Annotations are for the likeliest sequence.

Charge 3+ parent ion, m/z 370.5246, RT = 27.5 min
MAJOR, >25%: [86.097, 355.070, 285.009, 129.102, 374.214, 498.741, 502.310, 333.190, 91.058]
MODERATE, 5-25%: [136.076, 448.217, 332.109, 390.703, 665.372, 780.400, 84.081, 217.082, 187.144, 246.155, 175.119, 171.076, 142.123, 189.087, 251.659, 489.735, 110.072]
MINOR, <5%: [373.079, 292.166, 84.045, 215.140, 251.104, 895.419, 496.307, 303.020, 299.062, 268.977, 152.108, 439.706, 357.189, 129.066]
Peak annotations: y1 +R at 175.119, y2 +A at 246.155, y3 +Q at 374.214, y4 +K at 502.310, y4²⁺ at 251.659, y5 +Y at 665.372, y5²⁺ at 333.190, y6 +D at 780.400, y6²⁺ at 390.703, y7 +D at 895.419, y7²⁺ at 448.217, y8²⁺ +T at 498.741, b2 +LT at 215.140, y3-NH3 at 357.189, y7-NH3²⁺ at 439.706, y8-H2O²⁺ at 489.735, a2 at 187.144, int TD-CO at 189.087, int TD at 217.082, int YK at 292.166, int TDD at 332.109, Imm-Q-NH3 at 84.045, Imm-K-NH3 at 84.081, Imm-L/I at 86.097, Imm-Y at 136.076
Possible sequences:
  LTDDYKQAR: almost certain, 99%
Modifications: none
Error: +0.6 ppm
Backbone bonds with an ion: 8 of 8
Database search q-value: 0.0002
Residues whose order the peaks leave open: none

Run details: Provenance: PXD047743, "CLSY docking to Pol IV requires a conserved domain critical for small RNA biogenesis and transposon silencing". Source species: Arabidopsis thaliana. Recorded for this sample: material: flowers, immunoprecipitated. The digesting enzyme was trypsin. The mass spectrometer used for acquisition was Q Exactive.